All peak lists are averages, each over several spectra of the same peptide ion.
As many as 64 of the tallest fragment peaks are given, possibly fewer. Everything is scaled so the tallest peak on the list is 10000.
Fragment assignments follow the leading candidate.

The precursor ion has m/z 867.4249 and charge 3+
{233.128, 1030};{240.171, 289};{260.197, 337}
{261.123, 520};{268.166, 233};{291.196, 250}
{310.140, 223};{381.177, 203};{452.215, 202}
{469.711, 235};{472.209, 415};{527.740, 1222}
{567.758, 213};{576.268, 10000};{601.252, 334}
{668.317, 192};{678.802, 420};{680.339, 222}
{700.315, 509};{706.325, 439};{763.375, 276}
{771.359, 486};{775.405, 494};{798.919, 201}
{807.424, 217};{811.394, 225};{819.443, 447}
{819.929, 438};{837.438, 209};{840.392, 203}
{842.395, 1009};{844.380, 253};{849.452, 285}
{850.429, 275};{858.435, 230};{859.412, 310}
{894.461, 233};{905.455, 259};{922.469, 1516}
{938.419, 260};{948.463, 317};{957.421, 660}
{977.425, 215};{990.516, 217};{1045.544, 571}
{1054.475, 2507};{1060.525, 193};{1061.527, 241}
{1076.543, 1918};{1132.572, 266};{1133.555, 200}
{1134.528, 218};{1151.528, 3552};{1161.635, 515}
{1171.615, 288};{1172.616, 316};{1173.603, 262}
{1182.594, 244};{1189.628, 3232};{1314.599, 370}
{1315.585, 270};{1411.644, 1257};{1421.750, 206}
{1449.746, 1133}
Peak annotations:
576.268 → y10(2+)
1151.528 → y10
1189.628 → b10
1054.475 → y9
1076.543 → b9
922.469 → b7
1411.644 → y12
527.740 → y9(2+)
1449.746 → b12
233.128 → internal PY-CO
842.395 → y7
957.421 → y8
261.123 → internal PY
1161.635 → a10
700.315 → y5
775.405 → b6
771.359 → y6
706.325 → y12(2+)
472.209 → y3
1314.599 → y11
601.252 → y4
1172.616 → b10-H2O M+1
1171.615 → b10-H2O
1315.585 → y11 M+1
1173.603 → b10-H2O M+2
894.461 → a7
268.166 → internal PGI
310.140 → internal PPD
567.758 → y10-NH3(2+)
1421.750 → a12
381.177 → internal PPDA
452.215 → internal PPDAA
Leading candidate: KLFQEEFPGIPYPPDAAVEC[Carbamidomethyl]HR
Confidence in the match: 99%
Modifications: carbamidomethylation on C20 | Theoretical neutral mass: 2599.2529 Da | Matched intensity: 80% | Protein: Hemopexin (Hpx, Q91X72) | Residues: 129-150 | Order not shown by the fragments: K1-E6, P8-G9, C20-R22

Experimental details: The sample originates from Mus musculus. Peptide fragmentation: HCD.